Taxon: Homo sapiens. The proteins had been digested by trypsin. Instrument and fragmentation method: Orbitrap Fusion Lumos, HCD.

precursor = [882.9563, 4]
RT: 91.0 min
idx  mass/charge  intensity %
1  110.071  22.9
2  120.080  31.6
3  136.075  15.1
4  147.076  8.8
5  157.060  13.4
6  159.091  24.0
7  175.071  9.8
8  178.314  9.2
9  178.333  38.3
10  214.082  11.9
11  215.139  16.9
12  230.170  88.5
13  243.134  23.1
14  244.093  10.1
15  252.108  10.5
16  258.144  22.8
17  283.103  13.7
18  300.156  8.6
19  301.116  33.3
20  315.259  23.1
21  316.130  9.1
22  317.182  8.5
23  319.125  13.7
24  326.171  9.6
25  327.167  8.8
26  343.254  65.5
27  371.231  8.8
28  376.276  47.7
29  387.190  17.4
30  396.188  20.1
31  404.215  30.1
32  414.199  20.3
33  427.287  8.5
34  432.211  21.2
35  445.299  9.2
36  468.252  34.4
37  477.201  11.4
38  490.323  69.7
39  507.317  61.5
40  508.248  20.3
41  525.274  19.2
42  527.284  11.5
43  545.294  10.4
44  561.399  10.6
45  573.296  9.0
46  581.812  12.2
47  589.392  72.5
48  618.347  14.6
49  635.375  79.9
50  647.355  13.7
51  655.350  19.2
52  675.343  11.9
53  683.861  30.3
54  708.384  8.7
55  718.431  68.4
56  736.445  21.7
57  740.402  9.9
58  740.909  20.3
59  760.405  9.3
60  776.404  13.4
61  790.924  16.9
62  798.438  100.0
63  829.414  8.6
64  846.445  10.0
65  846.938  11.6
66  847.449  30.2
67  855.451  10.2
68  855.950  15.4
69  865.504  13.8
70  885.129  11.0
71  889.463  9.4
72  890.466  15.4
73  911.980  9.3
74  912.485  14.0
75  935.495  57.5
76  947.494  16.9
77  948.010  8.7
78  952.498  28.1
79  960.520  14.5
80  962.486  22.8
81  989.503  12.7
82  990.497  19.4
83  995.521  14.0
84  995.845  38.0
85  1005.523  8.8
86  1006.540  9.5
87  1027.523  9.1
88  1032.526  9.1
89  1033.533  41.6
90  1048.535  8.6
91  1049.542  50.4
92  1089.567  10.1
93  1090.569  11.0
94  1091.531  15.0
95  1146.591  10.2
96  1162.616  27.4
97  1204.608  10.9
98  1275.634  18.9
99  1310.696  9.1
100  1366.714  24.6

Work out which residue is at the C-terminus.
The residue is lysine (K).

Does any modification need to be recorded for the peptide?
Yes, a TMT 6/10/11-plex tag on K11 and a TMT 6/10/11-plex tag on K27.

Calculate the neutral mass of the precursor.
From (m/z − 1.00728) × 4 we get 3527.796 Da.

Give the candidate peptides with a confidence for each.
SSSGLLEWESK(tmt)SDALETLGFLNHYQMK(tmt)
Conf.: 99%

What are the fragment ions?
110.071 (immonium H), 120.080 (immonium F), 136.075 (immonium Y), 147.076 (a2), 157.060 (b2-H2O), 159.091 (immonium W), 175.071 (b2), 215.139 (TL internal), 230.170 (whole tag), 243.134 (LE internal), 244.093 (b3-H2O), 252.108 (NH internal), 258.144 (SGL internal), 300.156 (DAL internal), 301.116 (b4-H2O), 316.130 (EW internal), 319.125 (b4), 371.231 (SGLL internal), 376.276 (y1), 387.190 (SDAL internal), 404.215 (a5), 414.199 (b5-H2O), 427.287 (SK(tmt)-H2O internal), 432.211 (b5), 445.299 (SK(tmt) internal), 468.252 (y5++), 507.317 (y2), 525.274 (y6++), 527.284 (b6-H2O), 545.294 (b6), 573.296 (y7-NH3++), 581.812 (y7++), 618.347 (y3-NH3), 635.375 (y3), 647.355 (SK(tmt)SD internal), 655.350 (y8++), 675.343 (y9-NH3++), 683.861 (y9++), 740.402 (y10++), 790.924 (y11++), 798.438 (y4), 846.445 (y12-H2O++), 846.938 (y12-NH3++), 847.449 (y18+++), 855.451 (y12++), 855.950 (y12++ isotope), 890.466 (y19+++), 935.495 (y5), 952.498 (y20+++), 995.521 (y21+++), 1048.535 (y16++), 1049.542 (y6), 1162.616 (y7), 1366.714 (y9)

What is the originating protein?
Heterogeneous nuclear ribonucleoprotein L (HNRNPL, P14866), residues 542 to 568.

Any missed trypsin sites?
1 found, after K11.

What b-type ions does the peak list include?
b2, b4, b5 and b6.